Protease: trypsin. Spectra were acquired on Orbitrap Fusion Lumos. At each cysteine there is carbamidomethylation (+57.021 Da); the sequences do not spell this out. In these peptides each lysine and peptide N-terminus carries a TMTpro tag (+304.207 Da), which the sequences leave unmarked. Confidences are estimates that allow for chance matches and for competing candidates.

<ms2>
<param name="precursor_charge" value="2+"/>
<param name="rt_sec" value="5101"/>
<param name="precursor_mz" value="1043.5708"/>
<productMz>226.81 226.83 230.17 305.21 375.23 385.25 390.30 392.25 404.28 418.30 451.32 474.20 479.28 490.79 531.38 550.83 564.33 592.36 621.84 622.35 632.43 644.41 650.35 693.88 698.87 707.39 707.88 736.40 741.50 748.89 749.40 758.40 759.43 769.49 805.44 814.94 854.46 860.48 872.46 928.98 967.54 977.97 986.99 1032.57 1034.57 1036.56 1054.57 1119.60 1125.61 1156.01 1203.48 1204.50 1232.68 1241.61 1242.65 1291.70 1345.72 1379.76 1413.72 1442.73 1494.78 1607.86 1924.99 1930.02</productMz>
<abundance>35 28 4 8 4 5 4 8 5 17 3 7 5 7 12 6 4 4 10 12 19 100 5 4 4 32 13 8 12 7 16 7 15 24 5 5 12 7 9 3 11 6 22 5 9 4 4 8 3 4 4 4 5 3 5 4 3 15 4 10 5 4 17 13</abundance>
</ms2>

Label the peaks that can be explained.
305.21 is cleaved tag | 375.23 is y3+ | 392.25 is b1+ | 479.28 is b2+ | 592.36 is b3+ | 644.41 is y6+ | 707.39 is b4+ | 759.43 is y7+ | 854.46 is b5+ | 860.48 is y8+ | 967.54 is b6+ | 1032.57 is y10+ | 1034.57 is p-H2O++ | 1036.56 is b7-H2O+ | 1054.57 is b7+ | 1119.60 is y11+ | 1125.61 is b8+ | 1232.68 is y12+ | 1379.76 is y13+ | 1442.73 is b11+ | 1494.78 is y14+ | 1607.86 is y15+

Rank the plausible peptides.
SSLDFLSATTN[+0.9840]GLVLSR
Est. probability: 0.99